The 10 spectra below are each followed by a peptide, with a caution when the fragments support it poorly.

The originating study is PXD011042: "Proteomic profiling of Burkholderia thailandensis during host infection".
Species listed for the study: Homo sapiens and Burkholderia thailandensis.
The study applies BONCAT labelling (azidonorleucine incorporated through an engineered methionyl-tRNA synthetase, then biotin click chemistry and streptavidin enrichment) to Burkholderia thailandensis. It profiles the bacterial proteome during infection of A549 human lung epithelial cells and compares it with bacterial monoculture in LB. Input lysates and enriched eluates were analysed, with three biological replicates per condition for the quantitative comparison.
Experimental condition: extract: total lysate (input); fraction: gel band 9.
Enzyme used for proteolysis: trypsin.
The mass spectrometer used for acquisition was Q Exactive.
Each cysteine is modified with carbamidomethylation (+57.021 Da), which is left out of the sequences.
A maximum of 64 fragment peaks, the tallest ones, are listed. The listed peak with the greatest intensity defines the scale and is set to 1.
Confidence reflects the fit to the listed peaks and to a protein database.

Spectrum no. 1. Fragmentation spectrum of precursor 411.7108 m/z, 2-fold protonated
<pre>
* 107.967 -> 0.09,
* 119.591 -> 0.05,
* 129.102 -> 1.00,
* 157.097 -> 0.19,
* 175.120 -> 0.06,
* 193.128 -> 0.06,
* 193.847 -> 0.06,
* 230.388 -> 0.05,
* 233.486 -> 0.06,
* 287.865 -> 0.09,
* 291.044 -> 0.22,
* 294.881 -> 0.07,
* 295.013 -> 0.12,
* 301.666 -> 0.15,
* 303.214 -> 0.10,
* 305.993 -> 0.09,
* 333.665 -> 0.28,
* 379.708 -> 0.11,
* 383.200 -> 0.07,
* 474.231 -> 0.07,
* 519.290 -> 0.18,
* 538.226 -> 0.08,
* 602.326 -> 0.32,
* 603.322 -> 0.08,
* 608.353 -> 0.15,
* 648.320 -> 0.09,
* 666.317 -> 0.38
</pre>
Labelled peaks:
- a2, 129.102
- b2, 157.097
- y5-CH4SO++, 301.666
- y2, 303.214
- y5++, 333.665
- precursor-CH4SO++, 379.708
- y6++, 383.200
- y4, 519.290
- y5-CH4SO, 602.326
- y5, 666.317
Peptide call: GVM[+15.9949]TDRK
Estimated confidence: 0.80

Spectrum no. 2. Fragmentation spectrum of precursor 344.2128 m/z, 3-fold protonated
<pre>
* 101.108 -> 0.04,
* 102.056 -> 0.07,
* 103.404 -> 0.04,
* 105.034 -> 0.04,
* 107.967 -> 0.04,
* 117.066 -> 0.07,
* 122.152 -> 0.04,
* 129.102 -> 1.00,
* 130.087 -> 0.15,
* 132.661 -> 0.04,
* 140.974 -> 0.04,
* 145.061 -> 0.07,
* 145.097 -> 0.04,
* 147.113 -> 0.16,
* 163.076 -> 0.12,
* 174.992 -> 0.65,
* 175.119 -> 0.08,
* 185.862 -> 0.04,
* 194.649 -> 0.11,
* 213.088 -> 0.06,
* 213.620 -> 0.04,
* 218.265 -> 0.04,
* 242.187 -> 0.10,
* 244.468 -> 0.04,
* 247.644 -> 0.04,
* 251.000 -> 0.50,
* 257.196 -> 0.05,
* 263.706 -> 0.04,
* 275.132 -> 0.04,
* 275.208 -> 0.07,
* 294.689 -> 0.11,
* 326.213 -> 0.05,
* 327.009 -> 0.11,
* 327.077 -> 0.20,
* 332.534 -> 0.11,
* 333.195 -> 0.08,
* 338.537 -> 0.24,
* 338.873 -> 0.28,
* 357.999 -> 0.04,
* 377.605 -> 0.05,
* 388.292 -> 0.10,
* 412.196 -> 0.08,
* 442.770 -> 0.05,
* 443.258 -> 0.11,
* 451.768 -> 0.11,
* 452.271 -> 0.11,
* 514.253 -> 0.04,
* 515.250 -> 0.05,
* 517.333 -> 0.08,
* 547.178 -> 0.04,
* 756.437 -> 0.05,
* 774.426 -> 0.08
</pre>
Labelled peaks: nothing assigned
Peptide call: unassigned

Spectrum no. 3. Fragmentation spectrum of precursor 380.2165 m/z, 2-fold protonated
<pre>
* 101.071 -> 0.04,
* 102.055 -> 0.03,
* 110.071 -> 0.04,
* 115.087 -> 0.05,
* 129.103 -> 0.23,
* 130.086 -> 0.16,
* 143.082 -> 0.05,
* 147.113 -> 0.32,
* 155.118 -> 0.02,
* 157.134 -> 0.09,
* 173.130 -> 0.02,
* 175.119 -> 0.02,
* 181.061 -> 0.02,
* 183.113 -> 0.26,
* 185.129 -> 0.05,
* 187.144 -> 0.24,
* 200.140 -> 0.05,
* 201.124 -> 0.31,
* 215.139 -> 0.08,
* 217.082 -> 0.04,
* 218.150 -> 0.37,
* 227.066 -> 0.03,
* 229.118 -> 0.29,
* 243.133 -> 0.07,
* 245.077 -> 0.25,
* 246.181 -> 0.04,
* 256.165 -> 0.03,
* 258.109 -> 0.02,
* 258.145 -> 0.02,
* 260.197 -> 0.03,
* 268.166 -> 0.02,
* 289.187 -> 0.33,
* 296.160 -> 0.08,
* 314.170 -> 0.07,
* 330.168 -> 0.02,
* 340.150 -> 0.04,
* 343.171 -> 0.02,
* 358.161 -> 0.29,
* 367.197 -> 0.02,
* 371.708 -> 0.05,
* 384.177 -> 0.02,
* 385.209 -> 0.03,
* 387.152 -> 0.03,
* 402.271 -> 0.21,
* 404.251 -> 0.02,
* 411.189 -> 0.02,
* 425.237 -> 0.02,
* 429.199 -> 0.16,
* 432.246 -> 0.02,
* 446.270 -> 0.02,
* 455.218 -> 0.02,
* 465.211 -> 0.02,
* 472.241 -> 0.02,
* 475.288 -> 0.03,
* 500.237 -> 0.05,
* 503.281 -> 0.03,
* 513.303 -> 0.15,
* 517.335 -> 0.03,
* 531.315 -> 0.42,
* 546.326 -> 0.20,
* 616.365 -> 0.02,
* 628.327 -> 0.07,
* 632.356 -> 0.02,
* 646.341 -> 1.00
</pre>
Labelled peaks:
- Imm-E, 102.055
- int. AA-CO, 115.087
- y1-H2O, 129.103
- y1-NH3, 130.086
- int. AA, 143.082
- y1, 147.113
- int. LA-CO, 157.134
- int. LA, 185.129
- y2-H2O, 200.140
- a2, 201.124
- int. EL-CO, 215.139
- int. DE-CO, 217.082
- y2, 218.150
- int. DE-H2O, 227.066
- b2, 229.118
- int. EL, 243.133
- int. DE, 245.077
- int. LAA, 256.165
- y3, 289.187
- int. ELA-H2O, 296.160
- int. ELA, 314.170
- a3, 330.168
- b3-H2O, 340.150
- b3, 358.161
- int. ELAA, 385.209
- y4, 402.271
- int. DELA, 429.199
- y5-H2O, 513.303
- y5, 531.315
- y6-H2O, 628.327
- y6, 646.341
Peptide call: LDELAAK
Estimated confidence: 0.98
Elemental formula: C33H58N8O12 | Monoisotopic mass: 758.4174 Da | Bonds covered: 6 of 6 | Order not fixed by the main ion series: none

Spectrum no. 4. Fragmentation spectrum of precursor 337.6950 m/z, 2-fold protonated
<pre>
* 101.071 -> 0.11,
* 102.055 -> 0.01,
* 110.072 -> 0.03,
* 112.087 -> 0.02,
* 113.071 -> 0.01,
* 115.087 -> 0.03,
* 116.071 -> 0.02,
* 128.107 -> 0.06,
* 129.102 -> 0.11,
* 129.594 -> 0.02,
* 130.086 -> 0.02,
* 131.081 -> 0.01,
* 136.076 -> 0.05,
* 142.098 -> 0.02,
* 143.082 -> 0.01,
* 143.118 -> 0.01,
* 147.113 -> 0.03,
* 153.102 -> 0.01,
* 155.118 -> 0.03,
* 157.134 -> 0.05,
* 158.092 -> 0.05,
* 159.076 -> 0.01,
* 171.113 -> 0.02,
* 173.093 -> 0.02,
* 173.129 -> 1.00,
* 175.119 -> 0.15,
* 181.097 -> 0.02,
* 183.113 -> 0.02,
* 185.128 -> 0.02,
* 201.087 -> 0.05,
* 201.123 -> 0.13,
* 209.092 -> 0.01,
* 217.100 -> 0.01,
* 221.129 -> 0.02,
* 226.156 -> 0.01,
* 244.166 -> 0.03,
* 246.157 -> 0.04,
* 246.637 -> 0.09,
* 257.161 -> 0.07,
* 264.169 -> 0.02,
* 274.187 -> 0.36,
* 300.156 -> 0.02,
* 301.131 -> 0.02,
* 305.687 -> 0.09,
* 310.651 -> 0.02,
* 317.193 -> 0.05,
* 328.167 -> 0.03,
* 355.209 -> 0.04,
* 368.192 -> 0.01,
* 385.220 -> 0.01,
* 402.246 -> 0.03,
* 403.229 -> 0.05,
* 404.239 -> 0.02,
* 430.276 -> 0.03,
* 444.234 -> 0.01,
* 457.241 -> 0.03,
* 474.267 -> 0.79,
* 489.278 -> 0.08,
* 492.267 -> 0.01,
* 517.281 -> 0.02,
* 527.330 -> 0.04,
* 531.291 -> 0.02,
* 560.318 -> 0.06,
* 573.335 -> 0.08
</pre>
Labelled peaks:
- Imm-Q, 101.071
- y1-H2O, 129.102
- y1-NH3, 130.086
- y1, 147.113
- a2, 173.129
- b2-H2O, 183.113
- b2, 201.123
- b5, 457.241
- y5, 474.267
- y6, 573.335
Peptide call: TVGAQAK
Estimated confidence: 0.45

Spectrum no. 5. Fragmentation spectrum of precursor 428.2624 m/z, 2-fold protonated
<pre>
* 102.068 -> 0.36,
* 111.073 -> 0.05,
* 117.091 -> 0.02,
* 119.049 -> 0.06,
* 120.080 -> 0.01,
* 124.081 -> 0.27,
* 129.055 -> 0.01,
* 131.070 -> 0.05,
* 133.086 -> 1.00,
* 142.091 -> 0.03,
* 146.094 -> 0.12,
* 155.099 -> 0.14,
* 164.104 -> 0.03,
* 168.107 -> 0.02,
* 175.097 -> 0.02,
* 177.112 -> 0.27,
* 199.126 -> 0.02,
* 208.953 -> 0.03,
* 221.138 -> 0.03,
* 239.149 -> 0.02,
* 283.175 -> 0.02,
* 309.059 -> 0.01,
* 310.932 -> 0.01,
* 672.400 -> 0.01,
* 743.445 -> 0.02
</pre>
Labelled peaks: nothing assigned
Peptide call: no reliable match

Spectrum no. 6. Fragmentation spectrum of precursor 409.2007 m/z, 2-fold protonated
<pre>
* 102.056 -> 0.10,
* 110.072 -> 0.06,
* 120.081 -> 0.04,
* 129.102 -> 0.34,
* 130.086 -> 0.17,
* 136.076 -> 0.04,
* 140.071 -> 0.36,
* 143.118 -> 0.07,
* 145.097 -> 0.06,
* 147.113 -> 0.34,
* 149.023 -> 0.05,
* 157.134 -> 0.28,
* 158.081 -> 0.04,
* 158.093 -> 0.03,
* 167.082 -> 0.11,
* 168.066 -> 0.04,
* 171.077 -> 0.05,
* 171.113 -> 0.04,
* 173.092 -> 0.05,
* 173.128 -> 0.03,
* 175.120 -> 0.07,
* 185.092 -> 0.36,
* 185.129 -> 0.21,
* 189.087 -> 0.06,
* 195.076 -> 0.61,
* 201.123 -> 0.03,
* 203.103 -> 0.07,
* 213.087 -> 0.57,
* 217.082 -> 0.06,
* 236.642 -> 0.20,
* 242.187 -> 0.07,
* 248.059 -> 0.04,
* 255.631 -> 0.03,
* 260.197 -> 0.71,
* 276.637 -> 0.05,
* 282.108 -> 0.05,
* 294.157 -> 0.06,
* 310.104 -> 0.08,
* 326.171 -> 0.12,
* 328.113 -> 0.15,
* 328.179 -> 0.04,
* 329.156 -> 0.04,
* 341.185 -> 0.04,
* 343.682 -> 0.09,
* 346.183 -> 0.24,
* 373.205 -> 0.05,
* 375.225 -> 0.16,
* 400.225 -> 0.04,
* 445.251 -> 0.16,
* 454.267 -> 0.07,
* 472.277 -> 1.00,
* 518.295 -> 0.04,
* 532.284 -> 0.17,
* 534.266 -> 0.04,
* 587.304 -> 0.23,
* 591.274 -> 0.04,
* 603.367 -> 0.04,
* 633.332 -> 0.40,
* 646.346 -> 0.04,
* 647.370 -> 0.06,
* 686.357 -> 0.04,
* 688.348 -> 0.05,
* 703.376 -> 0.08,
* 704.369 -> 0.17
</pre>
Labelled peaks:
- a1, 102.056
- y1-H2O, 129.102
- y1-NH3, 130.086
- y1, 147.113
- int. TD-CO, 189.087
- a2, 203.103
- b2-H2O, 213.087
- int. TD, 217.082
- y4++, 236.642
- y2-H2O, 242.187
- y2, 260.197
- y5++, 294.157
- int. PDL, 326.171
- b3-H2O, 328.113
- y3, 375.225
- y4-H2O, 454.267
- y4, 472.277
- y5, 587.304
- y6, 688.348
Peptide call: ETDPDLK
Estimated confidence: 0.98
Elemental formula: C34H56N8O15 | Monoisotopic mass: 816.3865 Da | Bonds covered: 6 of 6 | From protein: MIP channel family protein (C7S16_2871, A0AAW9D7G6) | Location: 111-117 | Order not fixed by the main ion series: none

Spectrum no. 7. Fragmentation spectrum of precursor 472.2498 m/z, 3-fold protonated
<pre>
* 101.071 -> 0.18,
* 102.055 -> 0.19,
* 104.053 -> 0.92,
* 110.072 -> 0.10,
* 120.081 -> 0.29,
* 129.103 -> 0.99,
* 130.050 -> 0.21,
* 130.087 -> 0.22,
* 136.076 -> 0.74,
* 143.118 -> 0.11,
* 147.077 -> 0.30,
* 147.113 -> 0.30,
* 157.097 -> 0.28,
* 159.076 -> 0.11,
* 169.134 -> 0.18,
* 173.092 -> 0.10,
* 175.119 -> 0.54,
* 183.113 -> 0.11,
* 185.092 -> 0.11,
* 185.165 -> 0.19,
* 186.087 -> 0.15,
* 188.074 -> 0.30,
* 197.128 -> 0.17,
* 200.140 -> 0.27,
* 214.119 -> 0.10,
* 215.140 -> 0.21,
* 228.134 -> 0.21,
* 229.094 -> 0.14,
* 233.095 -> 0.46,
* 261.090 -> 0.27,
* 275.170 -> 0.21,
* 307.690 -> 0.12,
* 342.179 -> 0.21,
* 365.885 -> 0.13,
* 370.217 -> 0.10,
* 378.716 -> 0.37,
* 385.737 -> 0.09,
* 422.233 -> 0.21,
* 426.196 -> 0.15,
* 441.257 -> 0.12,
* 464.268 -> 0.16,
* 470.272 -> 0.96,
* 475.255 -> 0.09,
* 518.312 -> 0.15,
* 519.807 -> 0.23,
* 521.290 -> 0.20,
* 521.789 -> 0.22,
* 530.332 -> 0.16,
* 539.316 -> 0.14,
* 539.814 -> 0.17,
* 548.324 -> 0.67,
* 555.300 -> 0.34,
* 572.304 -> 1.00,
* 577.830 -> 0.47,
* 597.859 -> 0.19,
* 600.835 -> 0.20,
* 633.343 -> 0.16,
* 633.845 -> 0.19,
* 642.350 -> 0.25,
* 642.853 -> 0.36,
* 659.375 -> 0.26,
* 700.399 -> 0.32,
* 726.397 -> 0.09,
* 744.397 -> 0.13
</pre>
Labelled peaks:
- Imm-E, 102.055
- Imm-M, 104.053
- y1-H2O, 129.103
- y1-NH3, 130.087
- y1, 147.113
- y2-H2O, 200.140
- a2, 233.095
- b2, 261.090
- y3, 275.170
- int. LNN, 342.179
- int. PAEGA, 426.196
- y9++, 464.268
- int. NNLK, 470.272
- y5, 475.255
- y10++, 521.290
- y10++ M+1, 521.789
- y6, 572.304
- y11++, 577.830
- y12-H2O++, 633.343
- y12-NH3++, 633.845
- y12++, 642.350
- y12++ M+1, 642.853
- y7, 700.399
Peptide call: MELNNLKPAEGAK
Estimated confidence: 0.99
Elemental formula: C60H103N17O20S | Monoisotopic mass: 1413.7286 Da | Bonds covered: 9 of 12 | From protein: Large ribosomal subunit protein uL15 (rplO, Q2SU46) | Location: 1-13 | Order not fixed by the main ion series: N5-L6, A9-E10, G11-A12

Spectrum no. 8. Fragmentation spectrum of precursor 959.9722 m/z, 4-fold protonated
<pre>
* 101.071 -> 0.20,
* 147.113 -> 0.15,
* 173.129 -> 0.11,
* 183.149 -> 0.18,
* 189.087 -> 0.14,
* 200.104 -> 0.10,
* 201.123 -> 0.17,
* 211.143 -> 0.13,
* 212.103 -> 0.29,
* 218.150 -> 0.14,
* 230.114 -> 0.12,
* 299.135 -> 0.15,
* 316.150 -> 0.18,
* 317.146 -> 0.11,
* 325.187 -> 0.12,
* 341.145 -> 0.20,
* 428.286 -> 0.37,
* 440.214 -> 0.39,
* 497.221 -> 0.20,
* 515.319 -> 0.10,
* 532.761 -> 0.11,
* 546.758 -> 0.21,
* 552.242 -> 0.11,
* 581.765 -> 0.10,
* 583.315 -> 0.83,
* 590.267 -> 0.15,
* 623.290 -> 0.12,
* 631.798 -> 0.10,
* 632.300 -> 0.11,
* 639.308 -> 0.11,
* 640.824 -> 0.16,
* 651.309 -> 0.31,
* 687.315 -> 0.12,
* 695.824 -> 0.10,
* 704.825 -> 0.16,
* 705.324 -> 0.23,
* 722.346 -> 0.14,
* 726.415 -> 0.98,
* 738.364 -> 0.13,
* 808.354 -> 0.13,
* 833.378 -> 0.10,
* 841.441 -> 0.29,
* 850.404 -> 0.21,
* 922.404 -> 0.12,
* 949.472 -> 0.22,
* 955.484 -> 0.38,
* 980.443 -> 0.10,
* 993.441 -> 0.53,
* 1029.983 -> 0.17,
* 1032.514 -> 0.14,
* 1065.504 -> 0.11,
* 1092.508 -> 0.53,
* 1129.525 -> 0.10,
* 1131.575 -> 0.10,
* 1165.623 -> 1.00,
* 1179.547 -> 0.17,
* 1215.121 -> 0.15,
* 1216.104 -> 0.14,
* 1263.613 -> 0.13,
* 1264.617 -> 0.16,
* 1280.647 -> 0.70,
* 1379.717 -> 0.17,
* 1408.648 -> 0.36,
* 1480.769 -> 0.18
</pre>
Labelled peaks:
- Imm-Q, 101.071
- y1, 147.113
- int. PL-CO, 183.149
- int. ST, 189.087
- int. AQ, 200.104
- a2, 201.123
- int. PL, 211.143
- int. PN, 212.103
- y2, 218.150
- int. TQ, 230.114
- int. PNS, 299.135
- int. TVD, 316.150
- int. STQ, 317.146
- int. PLN, 325.187
- int. NPE, 341.145
- y4, 428.286
- int. PENV, 440.214
- b10++, 497.221
- y5, 515.319
- b11++, 546.758
- int. PNPEN, 552.242
- b12-NH3++, 581.765
- y11++, 583.315
- b13-H2O++, 631.798
- b13-H2O++ M+1, 632.300
- int. PENVAQ, 639.308
- y12++, 640.824
- int. PNPENV, 651.309
- b14-H2O++, 695.824
- b14++, 704.825
- b14++ M+1, 705.324
- y7, 726.415
- b7, 808.354
- y8, 841.441
- b9, 922.404
- y9, 955.484
- b19++, 980.443
- b10, 993.441
- b20++, 1029.983
- b21++, 1065.504
- b11, 1092.508
- b22++, 1129.525
- y11, 1165.623
- b12, 1179.547
- y23++, 1215.121
- y12-NH3, 1263.613
- y12-NH3 M+1, 1264.617
- y12, 1280.647
- y13, 1379.717
- b14, 1408.648
- y14, 1480.769
Peptide call: LDEHANQGGAVSTQPNPENVAQVTVDPLNDPNSPLAK
Estimated confidence: 0.99
Elemental formula: C162H258N48O60 | Monoisotopic mass: 3835.8613 Da | Bonds covered: 21 of 36 | From protein: Peptidoglycan-associated lipoprotein (pal, A0AAW9D4J5) | Location: 26-62 | Order not fixed by the main ion series: L1-Q7, T13-Q14, P15-N19, P27-L28, P31-N32, P34-L35

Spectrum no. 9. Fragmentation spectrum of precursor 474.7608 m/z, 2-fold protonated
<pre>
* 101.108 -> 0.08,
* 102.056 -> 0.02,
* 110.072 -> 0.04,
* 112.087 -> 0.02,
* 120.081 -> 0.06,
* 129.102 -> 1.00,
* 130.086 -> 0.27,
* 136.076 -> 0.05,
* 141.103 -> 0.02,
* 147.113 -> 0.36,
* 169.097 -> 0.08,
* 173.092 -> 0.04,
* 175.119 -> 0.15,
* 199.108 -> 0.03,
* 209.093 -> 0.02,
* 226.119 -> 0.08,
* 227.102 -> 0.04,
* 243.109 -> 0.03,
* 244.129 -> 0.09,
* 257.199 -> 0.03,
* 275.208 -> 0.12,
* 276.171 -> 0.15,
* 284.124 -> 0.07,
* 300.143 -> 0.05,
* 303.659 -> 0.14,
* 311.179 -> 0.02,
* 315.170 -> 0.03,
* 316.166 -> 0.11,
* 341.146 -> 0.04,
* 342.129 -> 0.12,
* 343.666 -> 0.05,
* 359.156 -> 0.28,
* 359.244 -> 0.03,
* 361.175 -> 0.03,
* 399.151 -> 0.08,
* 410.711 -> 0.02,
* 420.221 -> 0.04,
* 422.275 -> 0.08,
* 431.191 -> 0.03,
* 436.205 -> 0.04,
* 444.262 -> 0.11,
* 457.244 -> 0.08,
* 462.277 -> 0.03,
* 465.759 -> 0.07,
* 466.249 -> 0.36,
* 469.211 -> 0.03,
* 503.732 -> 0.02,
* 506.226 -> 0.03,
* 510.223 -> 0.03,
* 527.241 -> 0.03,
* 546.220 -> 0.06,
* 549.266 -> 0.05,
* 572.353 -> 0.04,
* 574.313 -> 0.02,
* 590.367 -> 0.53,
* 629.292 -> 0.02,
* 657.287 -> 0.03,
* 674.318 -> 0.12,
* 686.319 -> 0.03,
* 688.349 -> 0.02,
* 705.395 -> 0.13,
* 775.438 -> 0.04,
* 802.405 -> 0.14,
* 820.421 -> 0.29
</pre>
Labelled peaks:
- a1, 101.108
- Imm-F, 120.081
- y1-H2O, 129.102
- y1-NH3, 130.086
- int. PA-CO, 141.103
- y1, 147.113
- int. PA, 169.097
- b2-H2O, 226.119
- b2-NH3, 227.102
- b2, 244.129
- y2-H2O, 257.199
- y2, 275.208
- int. FK, 276.171
- int. DPA, 284.124
- int. PAF, 316.166
- b3-H2O, 341.146
- b3-NH3, 342.129
- b3, 359.156
- int. DDPA, 399.151
- y7++, 410.711
- y3, 422.275
- int. DPAF, 431.191
- int. PAFK, 444.262
- precursor-H2O++, 465.759
- precursor-NH3++, 466.249
- b5-NH3, 510.223
- b5, 527.241
- y5, 590.367
- b6-NH3, 657.287
- b6, 674.318
- y6, 705.395
- b7, 802.405
- y7, 820.421
Peptide call: KDDPAFKK
Estimated confidence: 0.99
Elemental formula: C43H69N11O13 | Monoisotopic mass: 947.5076 Da | Bonds covered: 6 of 7 | From protein: Glutamate/aspartate periplasmic-binding protein (gltI, A0AAW9D4T4) | Location: 200-207 | Order not fixed by the main ion series: P4-A5

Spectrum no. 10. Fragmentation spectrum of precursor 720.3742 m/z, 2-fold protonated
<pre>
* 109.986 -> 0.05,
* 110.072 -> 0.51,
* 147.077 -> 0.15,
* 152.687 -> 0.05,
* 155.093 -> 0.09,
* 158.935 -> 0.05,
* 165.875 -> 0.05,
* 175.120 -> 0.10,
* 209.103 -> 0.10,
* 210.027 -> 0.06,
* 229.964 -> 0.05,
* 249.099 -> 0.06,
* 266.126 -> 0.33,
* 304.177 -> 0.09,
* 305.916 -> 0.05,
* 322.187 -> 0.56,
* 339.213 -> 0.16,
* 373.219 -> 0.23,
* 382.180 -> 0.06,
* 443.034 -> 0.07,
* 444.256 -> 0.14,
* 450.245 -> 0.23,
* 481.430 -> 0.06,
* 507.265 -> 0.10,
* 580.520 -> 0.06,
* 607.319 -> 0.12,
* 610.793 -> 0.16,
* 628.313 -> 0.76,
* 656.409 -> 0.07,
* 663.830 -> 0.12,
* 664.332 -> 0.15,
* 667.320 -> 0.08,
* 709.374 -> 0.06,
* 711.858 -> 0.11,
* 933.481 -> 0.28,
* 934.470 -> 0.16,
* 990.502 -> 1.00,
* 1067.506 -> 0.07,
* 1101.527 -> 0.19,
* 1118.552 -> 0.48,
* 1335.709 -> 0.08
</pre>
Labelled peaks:
- Imm-H, 110.072
- y1, 175.120
- int. AH, 209.103
- int. HQ, 266.126
- b3-H2O, 304.177
- b3, 322.187
- y3, 373.219
- y4, 444.256
- b4, 450.245
- b5, 507.265
- y5, 607.319
- y11++, 628.313
- y12++, 663.830
- y12++ M+1, 664.332
- precursor-NH3++, 711.858
- y8, 933.481
- y9, 990.502
- y10-NH3, 1101.527
- y10, 1118.552
Peptide call: IAHQGPQTYAPTR
Estimated confidence: 0.99
Elemental formula: C63H98N20O19 | Monoisotopic mass: 1438.7317 Da | Bonds covered: 9 of 12 | From protein: Ribokinase (C7S16_2192, A0AAW9CZJ3) | Location: 284-296 | Order not fixed by the main ion series: P6-T8, P11-T12